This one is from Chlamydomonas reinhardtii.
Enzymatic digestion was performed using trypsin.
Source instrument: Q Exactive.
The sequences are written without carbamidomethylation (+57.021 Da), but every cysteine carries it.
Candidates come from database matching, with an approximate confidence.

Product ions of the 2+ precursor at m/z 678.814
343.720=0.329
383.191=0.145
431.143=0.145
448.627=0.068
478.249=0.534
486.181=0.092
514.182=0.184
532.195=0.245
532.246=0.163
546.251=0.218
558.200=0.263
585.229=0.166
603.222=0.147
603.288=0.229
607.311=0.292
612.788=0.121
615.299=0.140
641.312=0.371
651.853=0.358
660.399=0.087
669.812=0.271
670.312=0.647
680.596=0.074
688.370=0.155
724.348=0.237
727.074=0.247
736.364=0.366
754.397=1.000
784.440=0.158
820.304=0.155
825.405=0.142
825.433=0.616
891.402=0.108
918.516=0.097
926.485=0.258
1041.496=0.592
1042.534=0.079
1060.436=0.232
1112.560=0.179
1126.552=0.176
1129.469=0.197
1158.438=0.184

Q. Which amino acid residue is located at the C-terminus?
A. K, lysine.

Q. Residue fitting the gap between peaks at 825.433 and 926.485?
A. Taking the difference yields 101.052, in agreement with threonine (T), residue mass 101.048.

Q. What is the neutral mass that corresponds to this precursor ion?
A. Applying (m/z − 1.00728) × 2 yields 1355.613 Da.

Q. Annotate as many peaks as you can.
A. b4 (431.143) | y4 (478.249) | b5-18 (514.182) | b5 (532.195) | b6 (603.222) | y11-17(2+) (612.788) | y5 (641.312) | precursor-18(2+) (669.812) | precursor-17(2+) (670.312) | y6 (754.397) | y7 (825.433) | y8 (926.485) | y9 (1041.496) | y10 (1112.560)

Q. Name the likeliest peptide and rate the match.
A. N(deam)EADTAIYTTEK, near certain, 98%